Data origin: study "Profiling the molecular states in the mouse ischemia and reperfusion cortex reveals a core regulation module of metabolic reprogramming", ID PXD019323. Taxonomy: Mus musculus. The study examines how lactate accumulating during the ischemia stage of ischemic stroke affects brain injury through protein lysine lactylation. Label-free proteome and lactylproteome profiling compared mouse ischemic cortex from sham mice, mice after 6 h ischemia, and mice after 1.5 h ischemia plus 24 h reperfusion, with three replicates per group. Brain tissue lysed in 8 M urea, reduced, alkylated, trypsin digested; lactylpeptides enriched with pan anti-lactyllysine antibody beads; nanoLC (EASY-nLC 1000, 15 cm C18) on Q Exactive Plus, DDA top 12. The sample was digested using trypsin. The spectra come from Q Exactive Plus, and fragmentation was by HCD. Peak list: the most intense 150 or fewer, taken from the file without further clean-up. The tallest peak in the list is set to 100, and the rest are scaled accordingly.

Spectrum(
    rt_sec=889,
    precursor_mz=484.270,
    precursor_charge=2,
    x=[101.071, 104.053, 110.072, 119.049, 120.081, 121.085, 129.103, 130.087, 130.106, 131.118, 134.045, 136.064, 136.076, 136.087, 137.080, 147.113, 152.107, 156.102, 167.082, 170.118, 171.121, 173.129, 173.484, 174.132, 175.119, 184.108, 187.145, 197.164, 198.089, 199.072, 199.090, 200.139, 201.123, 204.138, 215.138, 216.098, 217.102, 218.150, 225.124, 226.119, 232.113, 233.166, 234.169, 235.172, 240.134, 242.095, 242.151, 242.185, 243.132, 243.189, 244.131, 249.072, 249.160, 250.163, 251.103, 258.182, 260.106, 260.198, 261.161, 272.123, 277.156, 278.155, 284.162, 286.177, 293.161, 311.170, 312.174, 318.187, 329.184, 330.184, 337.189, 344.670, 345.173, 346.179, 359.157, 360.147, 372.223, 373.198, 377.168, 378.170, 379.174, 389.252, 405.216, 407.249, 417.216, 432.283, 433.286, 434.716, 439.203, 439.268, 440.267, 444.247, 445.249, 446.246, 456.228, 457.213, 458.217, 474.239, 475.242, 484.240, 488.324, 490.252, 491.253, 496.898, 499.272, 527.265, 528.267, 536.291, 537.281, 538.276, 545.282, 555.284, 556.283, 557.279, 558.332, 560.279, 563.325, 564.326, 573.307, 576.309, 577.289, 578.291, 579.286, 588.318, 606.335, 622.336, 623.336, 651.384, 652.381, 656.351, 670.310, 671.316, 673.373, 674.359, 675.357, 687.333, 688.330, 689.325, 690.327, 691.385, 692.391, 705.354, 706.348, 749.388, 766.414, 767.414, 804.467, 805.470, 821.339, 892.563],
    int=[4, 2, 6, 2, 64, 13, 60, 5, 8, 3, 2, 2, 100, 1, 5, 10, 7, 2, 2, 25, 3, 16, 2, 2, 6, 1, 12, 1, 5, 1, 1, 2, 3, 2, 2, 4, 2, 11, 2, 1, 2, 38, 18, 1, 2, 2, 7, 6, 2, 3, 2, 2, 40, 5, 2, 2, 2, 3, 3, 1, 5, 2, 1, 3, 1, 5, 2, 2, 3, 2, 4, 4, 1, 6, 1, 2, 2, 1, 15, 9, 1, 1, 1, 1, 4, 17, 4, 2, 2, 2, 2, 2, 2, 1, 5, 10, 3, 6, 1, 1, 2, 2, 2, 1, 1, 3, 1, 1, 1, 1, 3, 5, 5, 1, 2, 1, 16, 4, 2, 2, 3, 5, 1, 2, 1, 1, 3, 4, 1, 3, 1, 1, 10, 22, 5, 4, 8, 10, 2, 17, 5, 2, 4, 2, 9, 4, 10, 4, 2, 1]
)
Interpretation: YLQMK(+86.04)AK
Conf.: high
Modified residues: hydroxyisobutyrylation on K5
Molecular formula: C44H74N10O12S
Monoisotopic mass: 966.5208 Da
Intensity explained: 42%
Bonds covered: 6 of 6
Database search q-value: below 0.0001
Protein match: Cytosolic acyl coenzyme A thioester hydrolase (Acot7, Q91V12)
Location: 366-372
Taxon: Mus musculus
Identified fragments: y(1) 147.113; y(2) 218.150; y(3) 432.283; y(4) 563.325; y(5) 691.385; y(6) 804.467; b(2) 277.156; b(3) 405.216; y(1)-18 129.103; y(1)-17 130.087; y(2)-18 200.139; y(2)-17 201.123; y(5)-17 674.359; a(2) 249.160; internal MK(+86.04)A 417.216; internal QMK(+86.04) 474.239; immonium Q 101.071; immonium M 104.053; immonium Y 136.076; y(1)-18+i 130.106; immonium Y+i 137.080; a(2)+i 250.163; y(3)+i 433.286; internal QMK(+86.04)+i 475.242; y(4)+i 564.326; y(5)-17+i 675.357; y(5)+i 692.391; y(6)+i 805.470